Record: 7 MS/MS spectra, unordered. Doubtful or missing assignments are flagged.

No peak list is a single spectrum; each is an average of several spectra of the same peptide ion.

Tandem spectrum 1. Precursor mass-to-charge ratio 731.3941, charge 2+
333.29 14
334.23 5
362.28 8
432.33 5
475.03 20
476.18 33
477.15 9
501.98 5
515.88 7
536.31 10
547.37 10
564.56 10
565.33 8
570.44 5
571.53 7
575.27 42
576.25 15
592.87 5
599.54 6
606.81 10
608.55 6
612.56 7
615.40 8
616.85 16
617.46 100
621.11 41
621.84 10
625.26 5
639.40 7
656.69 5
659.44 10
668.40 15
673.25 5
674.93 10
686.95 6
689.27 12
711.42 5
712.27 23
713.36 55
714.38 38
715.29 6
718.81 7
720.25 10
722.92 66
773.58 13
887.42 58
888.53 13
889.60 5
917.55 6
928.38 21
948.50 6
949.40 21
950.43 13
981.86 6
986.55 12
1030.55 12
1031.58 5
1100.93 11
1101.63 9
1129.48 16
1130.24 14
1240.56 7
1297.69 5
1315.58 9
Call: Q[-17.0265]HINVNNNIVSVK
How sure: 99%
Next best: none found
Mods: cyclisation to pyroglutamate on Q1
Peak labels:
333.29 14 y3
334.23 5 ?
362.28 8 b3
432.33 5 y4
475.03 20 ?
476.18 33 b4
477.15 9 b4 M+1
501.98 5 ?
515.88 7 ?
536.31 10 ?
547.37 10 a5
564.56 10 ?
565.33 8 ?
570.44 5 ?
571.53 7 ?
575.27 42 b5
576.25 15 b5 M+1
592.87 5 ?
599.54 6 ?
606.81 10 ?
608.55 6 ?
612.56 7 ?
615.40 8 ?
616.85 16 ?
617.46 100 ?
621.11 41 ?
621.84 10 ?
625.26 5 ?
639.40 7 ?
656.69 5 ?
659.44 10 y6
668.40 15 ?
673.25 5 ?
674.93 10 ?
686.95 6 ?
689.27 12 b6
711.42 5 ?
712.27 23 ?
713.36 55 ?
714.38 38 ?
715.29 6 ?
718.81 7 ?
720.25 10 ?
722.92 66 ?
773.58 13 y7
887.42 58 y8
888.53 13 y8 M+1
889.60 5 ?
917.55 6 b8
928.38 21 ?
948.50 6 ?
949.40 21 ?
950.43 13 ?
981.86 6 ?
986.55 12 y9
1030.55 12 b9
1031.58 5 b9 M+1
1100.93 11 ?
1101.63 9 ?
1129.48 16 b10
1130.24 14 ?
1240.56 7 ?
1297.69 5 b12-H2O
1315.58 9 b12

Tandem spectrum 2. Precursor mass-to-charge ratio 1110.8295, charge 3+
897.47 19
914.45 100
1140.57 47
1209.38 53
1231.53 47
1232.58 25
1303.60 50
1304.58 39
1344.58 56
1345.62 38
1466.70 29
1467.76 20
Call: NFDTHFGQGNIIYNNEYYLINDGS[+79.9663]SLNK
How sure: 30%
Next best: NFDTHFGQGNIIYNNEYYLINDGSS[+79.9663]LNK, 30%
Peak labels, taking the likeliest candidate:
897.47 19 y8-NH3
914.45 100 y8
1140.57 47 y10
1209.38 53 b20++
1231.53 47 b11
1232.58 25 b11 M+1
1303.60 50 y11
1304.58 39 y11 M+1
1344.58 56 b12
1345.62 38 b12 M+1
1466.70 29 y12
1467.76 20 y12 M+1

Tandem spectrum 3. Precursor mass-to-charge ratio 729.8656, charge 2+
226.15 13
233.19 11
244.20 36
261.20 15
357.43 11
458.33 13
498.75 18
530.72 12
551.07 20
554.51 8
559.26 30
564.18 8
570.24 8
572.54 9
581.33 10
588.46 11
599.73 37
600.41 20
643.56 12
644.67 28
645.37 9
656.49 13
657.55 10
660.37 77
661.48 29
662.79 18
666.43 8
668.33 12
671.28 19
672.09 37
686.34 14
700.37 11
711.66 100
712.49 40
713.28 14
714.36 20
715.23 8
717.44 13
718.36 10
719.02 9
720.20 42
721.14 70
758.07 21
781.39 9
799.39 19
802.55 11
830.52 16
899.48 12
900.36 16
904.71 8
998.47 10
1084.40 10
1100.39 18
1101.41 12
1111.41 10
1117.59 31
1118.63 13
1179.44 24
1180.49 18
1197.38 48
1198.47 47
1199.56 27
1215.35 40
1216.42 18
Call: FISNS[+79.9663]GITTTIPK
How sure: 90%
Next best: FIS[+79.9663]NSGITTTIPK, 10%
Mods: phosphorylation on S5
Peak labels, taking the likeliest candidate:
226.15 13 y2-H2O
233.19 11 a2
244.20 36 y2
261.20 15 b2
357.43 11 y3
458.33 13 y4
498.75 18 ?
530.72 12 ?
551.07 20 ?
554.51 8 ?
559.26 30 y5
564.18 8 ?
570.24 8 ?
572.54 9 ?
581.33 10 ?
588.46 11 ?
599.73 37 y11++
600.41 20 ?
643.56 12 ?
644.67 28 ?
645.37 9 ?
656.49 13 y12++
657.55 10 ?
660.37 77 y6
661.48 29 y6 M+1
662.79 18 ?
666.43 8 ?
668.33 12 b6-H2O
671.28 19 ?
672.09 37 ?
686.34 14 b6
700.37 11 ?
711.66 100 ?
712.49 40 ?
713.28 14 ?
714.36 20 ?
715.23 8 ?
717.44 13 ?
718.36 10 ?
719.02 9 ?
720.20 42 ?
721.14 70 precursor-H2O++
758.07 21 ?
781.39 9 b7-H2O
799.39 19 b7
802.55 11 ?
830.52 16 y8
899.48 12 y9-H3PO4
900.36 16 b8
904.71 8 ?
998.47 10 ?
1084.40 10 b10-H2O
1100.39 18 ?
1101.41 12 ?
1111.41 10 y10
1117.59 31 b11-H3PO4
1118.63 13 b11-H3PO4 M+1
1179.44 24 ?
1180.49 18 ?
1197.38 48 ?
1198.47 47 ?
1199.56 27 ?
1215.35 40 b11
1216.42 18 b11 M+1

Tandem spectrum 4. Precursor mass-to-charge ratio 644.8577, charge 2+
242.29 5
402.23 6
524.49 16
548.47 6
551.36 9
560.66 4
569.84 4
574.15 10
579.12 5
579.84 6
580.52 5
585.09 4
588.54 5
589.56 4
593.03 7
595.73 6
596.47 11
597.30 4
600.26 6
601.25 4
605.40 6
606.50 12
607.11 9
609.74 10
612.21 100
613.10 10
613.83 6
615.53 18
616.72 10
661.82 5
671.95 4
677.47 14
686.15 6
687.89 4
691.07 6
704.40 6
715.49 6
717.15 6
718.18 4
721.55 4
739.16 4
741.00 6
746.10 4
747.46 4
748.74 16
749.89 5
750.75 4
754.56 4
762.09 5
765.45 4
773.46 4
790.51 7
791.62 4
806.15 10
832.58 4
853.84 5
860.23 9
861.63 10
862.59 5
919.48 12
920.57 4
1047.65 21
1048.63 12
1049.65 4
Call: LQWALEC[+57.0215]LKK
How sure: 99%
Next best: none found
Mods: carbamidomethylation on C7
Source protein: Aminopeptidase N (M1AAP, O96935)
Residues: 422-431
Peak labels:
242.29 5 b2
402.23 6 ?
524.49 16 y8++
548.47 6 y4
551.36 9 ?
560.66 4 ?
569.84 4 ?
574.15 10 ?
579.12 5 ?
579.84 6 ?
580.52 5 ?
585.09 4 ?
588.54 5 ?
589.56 4 ?
593.03 7 ?
595.73 6 ?
596.47 11 ?
597.30 4 ?
600.26 6 ?
601.25 4 ?
605.40 6 ?
606.50 12 ?
607.11 9 ?
609.74 10 ?
612.21 100 b5
613.10 10 b5 M+1
613.83 6 ?
615.53 18 ?
616.72 10 ?
661.82 5 ?
671.95 4 ?
677.47 14 y5
686.15 6 ?
687.89 4 ?
691.07 6 ?
704.40 6 ?
715.49 6 ?
717.15 6 ?
718.18 4 ?
721.55 4 ?
739.16 4 ?
741.00 6 ?
746.10 4 ?
747.46 4 ?
748.74 16 ?
749.89 5 ?
750.75 4 ?
754.56 4 ?
762.09 5 ?
765.45 4 ?
773.46 4 y6-NH3
790.51 7 y6
791.62 4 y6 M+1
806.15 10 ?
832.58 4 ?
853.84 5 ?
860.23 9 ?
861.63 10 y7
862.59 5 y7 M+1
919.48 12 ?
920.57 4 ?
1047.65 21 y8
1048.63 12 y8 M+1
1049.65 4 ?

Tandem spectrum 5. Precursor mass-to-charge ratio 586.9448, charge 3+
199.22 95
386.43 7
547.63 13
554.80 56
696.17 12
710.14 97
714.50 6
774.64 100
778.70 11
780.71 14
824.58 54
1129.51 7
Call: IINS[+79.9663]DDEDFLLEKK
How sure: 60%
Next best: none found
Peak labels:
199.22 95 a2
386.43 7 y3-H2O
547.63 13 ?
554.80 56 ?
696.17 12 ?
710.14 97 y11++
714.50 6 ?
774.64 100 y13-H3PO4++
778.70 11 ?
780.71 14 ?
824.58 54 ?
1129.51 7 b9

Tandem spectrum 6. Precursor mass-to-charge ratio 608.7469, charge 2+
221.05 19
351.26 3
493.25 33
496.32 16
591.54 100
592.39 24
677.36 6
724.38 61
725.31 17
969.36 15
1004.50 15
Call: Q[-17.0265]HDENNFSDK
How sure: 60%
Next best: none found
Peak labels:
221.05 19 a2
351.26 3 ?
493.25 33 b4
496.32 16 y4
591.54 100 ?
592.39 24 ?
677.36 6 ?
724.38 61 y6
725.31 17 y6 M+1
969.36 15 ?
1004.50 15 ?

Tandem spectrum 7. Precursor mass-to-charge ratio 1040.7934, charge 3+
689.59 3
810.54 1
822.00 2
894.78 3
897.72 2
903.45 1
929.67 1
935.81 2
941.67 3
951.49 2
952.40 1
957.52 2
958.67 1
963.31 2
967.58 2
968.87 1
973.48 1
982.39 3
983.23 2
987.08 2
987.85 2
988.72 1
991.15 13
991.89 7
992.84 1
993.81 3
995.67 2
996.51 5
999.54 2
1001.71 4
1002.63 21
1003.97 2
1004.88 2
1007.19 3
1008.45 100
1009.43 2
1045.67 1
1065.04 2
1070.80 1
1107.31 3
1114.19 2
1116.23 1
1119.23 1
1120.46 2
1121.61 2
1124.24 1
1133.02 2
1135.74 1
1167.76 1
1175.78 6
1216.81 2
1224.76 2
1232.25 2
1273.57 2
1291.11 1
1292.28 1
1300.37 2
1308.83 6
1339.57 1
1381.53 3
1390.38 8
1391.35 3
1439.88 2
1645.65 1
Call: SLDEDIHFYNNLS[+79.9663]DSC[+57.0215]VHTSSVLYPK
How sure: 55%
Next best: SLDEDIHFYNNLSDS[+79.9663]C[+57.0215]VHTSSVLYPK, 20%
Peak labels, taking the likeliest candidate:
689.59 3 ?
810.54 1 ?
822.00 2 ?
894.78 3 ?
897.72 2 ?
903.45 1 ?
929.67 1 ?
935.81 2 ?
941.67 3 y24-H3PO4+++
951.49 2 ?
952.40 1 ?
957.52 2 b8
958.67 1 b8 M+1
963.31 2 ?
967.58 2 ?
968.87 1 ?
973.48 1 ?
982.39 3 ?
983.23 2 ?
987.08 2 ?
987.85 2 ?
988.72 1 ?
991.15 13 ?
991.89 7 y17-H2O++
992.84 1 ?
993.81 3 ?
995.67 2 ?
996.51 5 b17-H3PO4++
999.54 2 ?
1001.71 4 ?
1002.63 21 ?
1003.97 2 ?
1004.88 2 ?
1007.19 3 ?
1008.45 100 precursor-H3PO4+++
1009.43 2 ?
1045.67 1 ?
1065.04 2 ?
1070.80 1 ?
1107.31 3 y19-H3PO4++
1114.19 2 ?
1116.23 1 ?
1119.23 1 ?
1120.46 2 ?
1121.61 2 ?
1124.24 1 ?
1133.02 2 ?
1135.74 1 ?
1167.76 1 ?
1175.78 6 y20-H3PO4++
1216.81 2 ?
1224.76 2 y20++
1232.25 2 ?
1273.57 2 y11-NH3
1291.11 1 ?
1292.28 1 ?
1300.37 2 ?
1308.83 6 b23-H3PO4++
1339.57 1 ?
1381.53 3 ?
1390.38 8 b24-H3PO4++
1391.35 3 ?
1439.88 2 ?
1645.65 1 ?

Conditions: Biological source: Plasmodium falciparum. Method used for fragmentation: CID. Fragment masses are of low resolution, good to about 0.5 m/z.